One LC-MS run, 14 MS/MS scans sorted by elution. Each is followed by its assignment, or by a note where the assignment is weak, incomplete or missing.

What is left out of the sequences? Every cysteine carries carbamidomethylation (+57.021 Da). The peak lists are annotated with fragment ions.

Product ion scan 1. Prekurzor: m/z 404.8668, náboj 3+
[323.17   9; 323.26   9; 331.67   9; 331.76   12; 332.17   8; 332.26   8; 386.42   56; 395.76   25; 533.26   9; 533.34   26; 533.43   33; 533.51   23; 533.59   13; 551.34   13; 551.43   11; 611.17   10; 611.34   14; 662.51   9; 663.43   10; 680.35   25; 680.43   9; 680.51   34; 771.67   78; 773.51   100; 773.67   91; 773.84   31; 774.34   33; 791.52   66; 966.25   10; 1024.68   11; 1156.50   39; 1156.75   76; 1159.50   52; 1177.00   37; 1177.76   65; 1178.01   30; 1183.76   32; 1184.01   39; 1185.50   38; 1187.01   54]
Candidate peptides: none found

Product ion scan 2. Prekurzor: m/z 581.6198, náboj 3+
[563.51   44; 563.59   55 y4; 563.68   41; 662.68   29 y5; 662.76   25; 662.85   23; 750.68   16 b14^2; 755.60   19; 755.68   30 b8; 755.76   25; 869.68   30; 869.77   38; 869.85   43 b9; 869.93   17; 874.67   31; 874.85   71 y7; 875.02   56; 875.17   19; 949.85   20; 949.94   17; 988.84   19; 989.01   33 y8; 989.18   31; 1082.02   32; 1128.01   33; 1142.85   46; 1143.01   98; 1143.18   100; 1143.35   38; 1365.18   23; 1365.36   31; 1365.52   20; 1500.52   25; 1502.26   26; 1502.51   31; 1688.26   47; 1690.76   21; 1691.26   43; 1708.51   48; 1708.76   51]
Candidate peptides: {"LGAHSSSDNPDVYRPK": "90%"}
Modifications: none | Precursor mass error: -0.5 ppm | Bond coverage: 5 of 15 | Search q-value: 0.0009

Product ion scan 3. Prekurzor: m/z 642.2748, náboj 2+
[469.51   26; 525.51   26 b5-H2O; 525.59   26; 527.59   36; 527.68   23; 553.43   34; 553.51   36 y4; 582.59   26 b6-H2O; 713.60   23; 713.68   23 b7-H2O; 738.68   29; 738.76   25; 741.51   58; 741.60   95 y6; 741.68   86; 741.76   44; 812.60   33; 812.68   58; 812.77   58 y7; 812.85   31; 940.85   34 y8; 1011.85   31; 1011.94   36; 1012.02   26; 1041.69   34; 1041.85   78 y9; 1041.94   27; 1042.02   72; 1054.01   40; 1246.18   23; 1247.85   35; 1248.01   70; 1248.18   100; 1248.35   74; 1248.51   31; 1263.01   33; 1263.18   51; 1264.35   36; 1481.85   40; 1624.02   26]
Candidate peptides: {"EITQAGMMDCK": "90%"}
Modifications: only the fixed ones | Precursor mass error: -0.4 ppm | Bond coverage: 5 of 10 | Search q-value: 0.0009

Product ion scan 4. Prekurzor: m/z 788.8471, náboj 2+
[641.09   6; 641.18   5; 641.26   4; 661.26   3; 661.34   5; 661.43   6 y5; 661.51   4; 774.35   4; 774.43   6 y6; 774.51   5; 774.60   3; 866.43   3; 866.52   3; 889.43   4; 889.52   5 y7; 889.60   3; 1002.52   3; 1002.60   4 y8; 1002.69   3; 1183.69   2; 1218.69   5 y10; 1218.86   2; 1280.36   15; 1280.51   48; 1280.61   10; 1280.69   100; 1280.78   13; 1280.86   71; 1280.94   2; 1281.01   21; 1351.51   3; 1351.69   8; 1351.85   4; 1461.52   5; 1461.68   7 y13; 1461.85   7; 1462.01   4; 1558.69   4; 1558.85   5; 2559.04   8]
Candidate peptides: {"DGGETDLDLGHYER": "90%"}
Modifications: none | Precursor mass error: -0.3 ppm | Bond coverage: 6 of 13 | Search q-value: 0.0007

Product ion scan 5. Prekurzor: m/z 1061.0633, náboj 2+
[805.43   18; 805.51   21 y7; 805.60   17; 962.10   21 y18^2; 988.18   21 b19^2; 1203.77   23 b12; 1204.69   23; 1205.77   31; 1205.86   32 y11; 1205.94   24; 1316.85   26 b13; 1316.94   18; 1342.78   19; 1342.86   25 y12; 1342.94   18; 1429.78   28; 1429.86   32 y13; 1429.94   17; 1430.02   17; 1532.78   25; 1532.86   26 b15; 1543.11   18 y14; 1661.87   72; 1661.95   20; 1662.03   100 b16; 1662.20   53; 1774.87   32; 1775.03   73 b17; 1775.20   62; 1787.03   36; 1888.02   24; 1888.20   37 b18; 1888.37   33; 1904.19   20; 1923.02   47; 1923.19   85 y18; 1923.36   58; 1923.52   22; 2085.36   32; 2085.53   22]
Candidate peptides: {"VVHGGEISHSSIITDEILSK": "99%"}
Modifications: none | Precursor mass error: +0.3 ppm | Bond coverage: 12 of 19 | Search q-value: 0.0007

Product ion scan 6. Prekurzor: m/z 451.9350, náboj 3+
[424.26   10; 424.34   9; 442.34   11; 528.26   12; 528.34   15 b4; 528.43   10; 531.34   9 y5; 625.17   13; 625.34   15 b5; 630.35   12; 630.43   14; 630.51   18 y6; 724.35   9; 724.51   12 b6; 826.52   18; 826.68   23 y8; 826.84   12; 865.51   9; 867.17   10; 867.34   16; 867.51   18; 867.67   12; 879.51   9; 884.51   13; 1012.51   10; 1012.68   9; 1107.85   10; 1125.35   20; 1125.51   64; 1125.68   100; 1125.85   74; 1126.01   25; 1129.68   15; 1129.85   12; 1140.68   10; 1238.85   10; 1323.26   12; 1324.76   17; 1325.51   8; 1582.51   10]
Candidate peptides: {"HYNIPVVIIGTK": "90%"}
Modifications: none | Precursor mass error: +1.1 ppm | Bond coverage: 4 of 11 | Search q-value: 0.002

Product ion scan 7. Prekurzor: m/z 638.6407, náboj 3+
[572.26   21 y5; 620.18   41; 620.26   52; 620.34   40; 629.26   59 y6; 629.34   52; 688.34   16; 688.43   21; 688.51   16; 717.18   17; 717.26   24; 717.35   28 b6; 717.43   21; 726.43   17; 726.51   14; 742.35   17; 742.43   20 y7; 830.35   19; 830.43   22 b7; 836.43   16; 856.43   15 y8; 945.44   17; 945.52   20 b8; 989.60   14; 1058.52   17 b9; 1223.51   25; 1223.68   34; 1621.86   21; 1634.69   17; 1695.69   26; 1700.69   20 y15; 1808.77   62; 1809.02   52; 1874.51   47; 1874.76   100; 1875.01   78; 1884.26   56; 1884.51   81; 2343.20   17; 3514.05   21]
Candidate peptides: {"NVDCDIIDLNLGCPAPK": "90%"}
Modifications: only the fixed ones | Precursor mass error: -1.1 ppm | Bond coverage: 8 of 16 | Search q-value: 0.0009

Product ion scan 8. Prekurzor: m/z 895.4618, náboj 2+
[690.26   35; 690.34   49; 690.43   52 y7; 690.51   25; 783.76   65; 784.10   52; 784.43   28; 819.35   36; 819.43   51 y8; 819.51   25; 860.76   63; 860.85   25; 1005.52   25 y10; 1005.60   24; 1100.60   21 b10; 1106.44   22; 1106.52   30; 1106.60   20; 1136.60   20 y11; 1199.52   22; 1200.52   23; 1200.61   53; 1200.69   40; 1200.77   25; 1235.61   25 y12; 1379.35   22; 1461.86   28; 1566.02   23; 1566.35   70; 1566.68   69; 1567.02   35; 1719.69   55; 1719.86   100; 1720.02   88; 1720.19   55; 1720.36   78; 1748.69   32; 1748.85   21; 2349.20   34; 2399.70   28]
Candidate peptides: {"LDNVLVMSVEPGFGGQK": "90%"}
Modifications: none | Precursor mass error: +0.6 ppm | Bond coverage: 5 of 16 | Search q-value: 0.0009

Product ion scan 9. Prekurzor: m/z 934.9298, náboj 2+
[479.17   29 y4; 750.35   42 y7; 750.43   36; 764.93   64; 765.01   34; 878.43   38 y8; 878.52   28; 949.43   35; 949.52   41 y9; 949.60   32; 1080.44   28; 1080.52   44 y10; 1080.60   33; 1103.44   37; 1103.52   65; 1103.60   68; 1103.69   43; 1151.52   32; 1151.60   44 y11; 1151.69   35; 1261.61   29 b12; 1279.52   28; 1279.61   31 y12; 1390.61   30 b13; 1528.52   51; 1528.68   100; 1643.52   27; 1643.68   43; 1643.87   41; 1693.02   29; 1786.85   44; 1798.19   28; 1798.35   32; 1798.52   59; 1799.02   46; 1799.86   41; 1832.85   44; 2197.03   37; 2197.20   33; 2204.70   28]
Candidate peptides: {"M(ox)AELEQAMAQAAEFANK": "90%"}
Modifications: oxidation on M1 | Precursor mass error: +0.3 ppm | Bond coverage: 8 of 16 | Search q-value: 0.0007

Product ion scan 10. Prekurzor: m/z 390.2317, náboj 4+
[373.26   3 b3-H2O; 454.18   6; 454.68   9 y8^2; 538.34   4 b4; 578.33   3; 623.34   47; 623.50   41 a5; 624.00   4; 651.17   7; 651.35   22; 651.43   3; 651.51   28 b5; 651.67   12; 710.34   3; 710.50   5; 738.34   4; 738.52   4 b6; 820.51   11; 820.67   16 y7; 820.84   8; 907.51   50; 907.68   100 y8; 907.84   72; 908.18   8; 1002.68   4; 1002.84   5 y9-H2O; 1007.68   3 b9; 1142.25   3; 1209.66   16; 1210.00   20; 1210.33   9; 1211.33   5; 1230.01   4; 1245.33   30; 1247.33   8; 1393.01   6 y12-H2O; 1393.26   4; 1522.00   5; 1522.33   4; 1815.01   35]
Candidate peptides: {"FKDFLSGVLYIKK": "90%"}
Modifications: none | Precursor mass error: +0.7 ppm | Bond coverage: 4 of 12 | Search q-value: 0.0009

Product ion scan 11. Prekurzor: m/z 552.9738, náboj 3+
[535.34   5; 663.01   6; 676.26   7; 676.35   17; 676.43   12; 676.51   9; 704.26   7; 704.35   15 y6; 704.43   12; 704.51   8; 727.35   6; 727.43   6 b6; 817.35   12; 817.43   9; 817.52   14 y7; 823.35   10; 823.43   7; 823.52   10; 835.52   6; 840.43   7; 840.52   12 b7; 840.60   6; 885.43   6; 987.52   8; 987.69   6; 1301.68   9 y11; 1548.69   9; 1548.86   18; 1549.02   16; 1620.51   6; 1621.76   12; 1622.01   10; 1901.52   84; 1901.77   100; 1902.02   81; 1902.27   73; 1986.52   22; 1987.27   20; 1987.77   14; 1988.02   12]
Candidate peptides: {"ELIEEIIINENISK": "90%"}
Modifications: none | Precursor mass error: +0.8 ppm | Bond coverage: 4 of 13 | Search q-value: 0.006

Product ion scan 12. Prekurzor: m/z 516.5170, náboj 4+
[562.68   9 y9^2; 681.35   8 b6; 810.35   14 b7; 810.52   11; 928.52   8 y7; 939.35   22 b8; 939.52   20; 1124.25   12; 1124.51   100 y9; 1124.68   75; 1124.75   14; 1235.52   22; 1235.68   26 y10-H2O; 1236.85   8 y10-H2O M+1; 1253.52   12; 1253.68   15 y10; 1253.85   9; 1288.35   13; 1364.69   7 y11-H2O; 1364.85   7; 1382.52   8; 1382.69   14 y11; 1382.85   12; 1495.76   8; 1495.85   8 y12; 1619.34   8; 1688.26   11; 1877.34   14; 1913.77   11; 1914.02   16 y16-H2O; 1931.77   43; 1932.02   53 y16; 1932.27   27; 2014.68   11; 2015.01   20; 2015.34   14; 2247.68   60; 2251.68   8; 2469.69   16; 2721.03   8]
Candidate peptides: {"MGHIELEEPVTHIWMLK": "90%"}
Modifications: none | Precursor mass error: +0.4 ppm | Bond coverage: 6 of 16 | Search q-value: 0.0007

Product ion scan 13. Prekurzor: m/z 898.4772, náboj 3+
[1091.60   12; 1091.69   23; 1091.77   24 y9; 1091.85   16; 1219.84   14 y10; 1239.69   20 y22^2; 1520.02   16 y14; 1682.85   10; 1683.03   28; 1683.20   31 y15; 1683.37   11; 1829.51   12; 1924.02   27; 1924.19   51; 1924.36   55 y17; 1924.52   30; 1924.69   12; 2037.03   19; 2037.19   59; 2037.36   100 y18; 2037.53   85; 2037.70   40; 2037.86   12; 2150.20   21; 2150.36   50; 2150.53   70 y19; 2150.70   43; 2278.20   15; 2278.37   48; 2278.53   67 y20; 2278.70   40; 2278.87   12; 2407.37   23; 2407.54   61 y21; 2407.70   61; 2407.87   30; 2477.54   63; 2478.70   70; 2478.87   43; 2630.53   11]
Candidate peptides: {"NTAEQIIIQYGGSVKPSNIQEYLK": "90%"}
Modifications: none | Precursor mass error: +1.0 ppm | Bond coverage: 10 of 23 | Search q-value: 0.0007

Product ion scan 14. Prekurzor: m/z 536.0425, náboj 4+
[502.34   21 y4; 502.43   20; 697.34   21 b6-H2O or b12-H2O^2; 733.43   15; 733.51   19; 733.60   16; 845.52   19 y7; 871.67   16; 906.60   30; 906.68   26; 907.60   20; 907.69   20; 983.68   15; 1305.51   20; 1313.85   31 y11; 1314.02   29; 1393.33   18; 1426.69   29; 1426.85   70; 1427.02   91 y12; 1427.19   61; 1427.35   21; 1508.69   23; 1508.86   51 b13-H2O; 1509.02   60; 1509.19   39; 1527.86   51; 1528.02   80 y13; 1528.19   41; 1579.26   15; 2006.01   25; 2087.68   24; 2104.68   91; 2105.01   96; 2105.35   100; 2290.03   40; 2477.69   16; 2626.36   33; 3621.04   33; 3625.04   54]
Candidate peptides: {"EKENLTLIHAFDDIEIIK": "90%"}
Modifications: none | Precursor mass error: -0.3 ppm | Bond coverage: 5 of 17 | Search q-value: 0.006

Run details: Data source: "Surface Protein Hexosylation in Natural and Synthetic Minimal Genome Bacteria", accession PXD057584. The study covers Mycoplasmoides genitalium G37 and Mycoplasma mycoides subsp. capri str. GM12. Recorded for this sample: strain: JCVI-Syn3A; material: membrane-enriched cell fraction; genotype: synthetic minimal genome; medium: SP4 medium with 3 mg/mL maltose; time: stationary phase; extract: trypsin/Lys-C digest, C18 cleanup. The protease here was trypsin. The mass spectrometer was LTQ Orbitrap Velos Pro. Low-resolution MS/MS; allow 0.5 m/z on fragment masses.